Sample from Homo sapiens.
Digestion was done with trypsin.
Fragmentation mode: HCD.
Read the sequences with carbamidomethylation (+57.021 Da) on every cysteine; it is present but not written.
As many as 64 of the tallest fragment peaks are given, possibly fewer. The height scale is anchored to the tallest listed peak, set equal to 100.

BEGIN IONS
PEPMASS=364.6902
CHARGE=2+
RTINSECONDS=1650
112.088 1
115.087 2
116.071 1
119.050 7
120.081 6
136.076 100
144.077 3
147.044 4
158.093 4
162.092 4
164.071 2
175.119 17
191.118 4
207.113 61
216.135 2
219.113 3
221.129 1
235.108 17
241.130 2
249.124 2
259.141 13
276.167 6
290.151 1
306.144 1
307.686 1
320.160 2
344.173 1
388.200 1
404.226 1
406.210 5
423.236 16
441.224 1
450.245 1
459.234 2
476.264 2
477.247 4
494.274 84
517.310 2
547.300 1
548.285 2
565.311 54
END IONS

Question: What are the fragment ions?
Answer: y1 (175.119) | y2 (276.167) | y3 (423.236) | y4 (494.274) | y5 (565.311) | b2 (235.108) | b3 (306.144) | y1-NH3 (158.093) | y2-NH3 (259.141) | y3-NH3 (406.210) | y4-H2O (476.264) | y4-NH3 (477.247) | y5-H2O (547.300) | y5-NH3 (548.285) | a2 (207.113) | int(AF-CO) (191.118) | int(AF) (219.113) | int(FT-CO) (221.129) | int(FT) (249.124) | int(AAF) (290.151) | int(AFT) (320.160) | immonium R-NH3 (112.088) | immonium F (120.081) | immonium Y (136.076)

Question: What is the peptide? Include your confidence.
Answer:
1) YAAFTR: 99%

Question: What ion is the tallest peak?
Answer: The peak at m/z 136.076 comes from immonium Y, that is, the immonium ion of tyrosine.

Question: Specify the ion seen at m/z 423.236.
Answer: The peak at m/z 423.236 is assigned to y3, which represents the last 3 residues (FTR), charge 1+.

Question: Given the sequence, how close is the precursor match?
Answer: Expected m/z 364.6899; deviation +0.7 ppm.